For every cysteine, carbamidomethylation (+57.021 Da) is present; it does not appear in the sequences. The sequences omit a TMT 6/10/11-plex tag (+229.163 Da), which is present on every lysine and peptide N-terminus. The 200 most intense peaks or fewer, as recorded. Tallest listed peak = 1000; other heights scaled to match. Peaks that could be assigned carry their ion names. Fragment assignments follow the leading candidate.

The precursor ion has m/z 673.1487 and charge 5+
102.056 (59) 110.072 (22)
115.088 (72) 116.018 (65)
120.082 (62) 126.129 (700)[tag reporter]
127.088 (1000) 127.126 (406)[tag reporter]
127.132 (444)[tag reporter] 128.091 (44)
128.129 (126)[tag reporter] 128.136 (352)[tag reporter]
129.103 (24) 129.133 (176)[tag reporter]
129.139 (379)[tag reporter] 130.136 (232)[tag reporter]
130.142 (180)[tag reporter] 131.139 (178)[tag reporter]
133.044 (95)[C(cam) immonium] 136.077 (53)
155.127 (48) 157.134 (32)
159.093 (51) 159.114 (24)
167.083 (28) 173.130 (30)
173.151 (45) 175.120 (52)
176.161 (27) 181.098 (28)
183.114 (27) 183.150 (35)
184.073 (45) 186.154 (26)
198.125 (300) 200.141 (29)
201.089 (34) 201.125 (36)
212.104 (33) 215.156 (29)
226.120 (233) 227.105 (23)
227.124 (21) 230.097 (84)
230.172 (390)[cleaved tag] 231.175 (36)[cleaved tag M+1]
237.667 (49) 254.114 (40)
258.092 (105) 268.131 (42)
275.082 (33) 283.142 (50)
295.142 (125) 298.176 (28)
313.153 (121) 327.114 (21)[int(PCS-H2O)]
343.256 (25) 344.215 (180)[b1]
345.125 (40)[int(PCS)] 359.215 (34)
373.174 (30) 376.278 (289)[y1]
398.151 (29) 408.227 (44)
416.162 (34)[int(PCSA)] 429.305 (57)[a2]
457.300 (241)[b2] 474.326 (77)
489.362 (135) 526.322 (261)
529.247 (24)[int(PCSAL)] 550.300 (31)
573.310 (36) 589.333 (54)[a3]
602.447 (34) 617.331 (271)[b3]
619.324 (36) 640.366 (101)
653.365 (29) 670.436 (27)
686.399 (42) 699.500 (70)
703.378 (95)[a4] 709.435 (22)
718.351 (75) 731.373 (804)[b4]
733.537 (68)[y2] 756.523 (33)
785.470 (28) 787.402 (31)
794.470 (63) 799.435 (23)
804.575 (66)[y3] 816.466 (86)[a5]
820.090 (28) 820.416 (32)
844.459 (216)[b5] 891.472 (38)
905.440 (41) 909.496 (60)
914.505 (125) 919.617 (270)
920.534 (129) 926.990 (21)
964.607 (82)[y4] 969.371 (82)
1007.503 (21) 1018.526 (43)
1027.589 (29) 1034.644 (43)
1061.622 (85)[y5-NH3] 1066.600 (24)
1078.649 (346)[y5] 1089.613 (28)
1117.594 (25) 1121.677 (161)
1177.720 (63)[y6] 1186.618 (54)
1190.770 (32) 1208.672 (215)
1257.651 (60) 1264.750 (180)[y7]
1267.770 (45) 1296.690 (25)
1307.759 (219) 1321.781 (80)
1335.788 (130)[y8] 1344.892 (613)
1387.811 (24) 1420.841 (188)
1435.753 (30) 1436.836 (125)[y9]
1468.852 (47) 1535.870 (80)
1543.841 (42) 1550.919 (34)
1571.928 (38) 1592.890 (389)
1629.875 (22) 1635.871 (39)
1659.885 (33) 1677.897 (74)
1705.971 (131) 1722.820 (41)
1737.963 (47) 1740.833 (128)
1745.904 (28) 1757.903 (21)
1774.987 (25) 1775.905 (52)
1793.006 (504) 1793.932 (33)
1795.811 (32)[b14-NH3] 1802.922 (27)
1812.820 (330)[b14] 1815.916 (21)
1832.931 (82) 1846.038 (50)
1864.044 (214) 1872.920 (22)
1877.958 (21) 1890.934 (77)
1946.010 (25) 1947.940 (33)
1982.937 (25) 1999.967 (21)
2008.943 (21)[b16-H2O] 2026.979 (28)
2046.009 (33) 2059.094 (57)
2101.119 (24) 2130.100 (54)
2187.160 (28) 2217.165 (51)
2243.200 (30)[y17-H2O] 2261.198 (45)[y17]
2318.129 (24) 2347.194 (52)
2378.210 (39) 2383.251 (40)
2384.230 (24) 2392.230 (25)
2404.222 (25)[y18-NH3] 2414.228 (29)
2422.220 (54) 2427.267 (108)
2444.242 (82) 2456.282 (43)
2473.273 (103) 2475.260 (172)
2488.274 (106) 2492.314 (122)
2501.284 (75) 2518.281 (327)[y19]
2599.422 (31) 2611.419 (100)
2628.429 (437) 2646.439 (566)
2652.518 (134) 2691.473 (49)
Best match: NLCNIPCSALLSSDITASVNCAKK, carrying a calcium ion in place of two protons (+37.947 Da) at an undetermined site (0.90)
Organism: Gallus gallus
Observed mass: 3360.707 Da

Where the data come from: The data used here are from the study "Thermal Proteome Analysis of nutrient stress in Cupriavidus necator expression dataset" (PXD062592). Species: Cupriavidus necator H16. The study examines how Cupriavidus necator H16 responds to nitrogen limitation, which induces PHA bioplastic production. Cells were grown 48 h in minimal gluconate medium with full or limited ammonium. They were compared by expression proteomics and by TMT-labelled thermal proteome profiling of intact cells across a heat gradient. The protein sample was treated with trypsin for digestion. Instrument = Q Exactive. Fragment m/z values are singly charged equivalents where a charge could be assigned, and as recorded otherwise.